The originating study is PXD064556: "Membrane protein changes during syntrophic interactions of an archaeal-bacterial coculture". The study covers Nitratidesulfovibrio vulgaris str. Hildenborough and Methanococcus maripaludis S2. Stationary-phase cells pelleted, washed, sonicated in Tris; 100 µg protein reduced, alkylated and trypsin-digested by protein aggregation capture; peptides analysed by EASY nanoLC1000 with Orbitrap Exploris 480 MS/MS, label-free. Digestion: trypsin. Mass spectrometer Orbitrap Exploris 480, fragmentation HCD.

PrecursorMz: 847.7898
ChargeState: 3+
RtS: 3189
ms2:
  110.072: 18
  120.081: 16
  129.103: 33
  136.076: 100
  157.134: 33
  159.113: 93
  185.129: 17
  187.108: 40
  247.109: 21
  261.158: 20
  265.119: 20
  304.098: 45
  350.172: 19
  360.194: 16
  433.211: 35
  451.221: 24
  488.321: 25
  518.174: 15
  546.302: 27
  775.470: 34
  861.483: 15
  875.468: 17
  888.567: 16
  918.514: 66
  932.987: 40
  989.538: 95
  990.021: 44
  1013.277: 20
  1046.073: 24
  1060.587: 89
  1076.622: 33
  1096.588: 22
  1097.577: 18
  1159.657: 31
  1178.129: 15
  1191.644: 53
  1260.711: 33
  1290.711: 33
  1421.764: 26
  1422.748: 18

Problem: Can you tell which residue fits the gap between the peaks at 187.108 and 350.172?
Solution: The distance between the peaks is 163.064, which fits the residue mass of tyrosine (Y), 163.063.

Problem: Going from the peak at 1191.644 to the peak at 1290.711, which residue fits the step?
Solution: Gap of 99.067 observed, consistent with residue mass 99.068 for valine (V).

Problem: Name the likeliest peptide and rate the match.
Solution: {"SVYTLIDSIQMVDGMISTVKVNK": "99%"}

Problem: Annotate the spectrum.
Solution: {"136.076": "Y immonium", "989.538": "y18++", "159.113": "a2", "1191.644": "y11", "932.987": "y17++", "187.108": "b2", "433.211": "b4-H2O", "775.470": "y7", "1290.711": "y12", "129.103": "y1-H2O", "1076.622": "y10", "546.302": "b5-H2O", "1421.764": "y13", "488.321": "y4", "1046.073": "y19++", "451.221": "b4", "1096.588": "y20++", "247.109": "internal YT-H2O", "265.119": "internal YT", "261.158": "y2", "350.172": "b3", "875.468": "y16++", "888.567": "y8", "1178.129": "y21++"}
Further peaks fit a co-eluting peptide: DMGMTVAAGMAIQVTAK (2+), giving b3 304.098, y9 918.514, y11 1060.587, y12 1159.657, y13 1260.711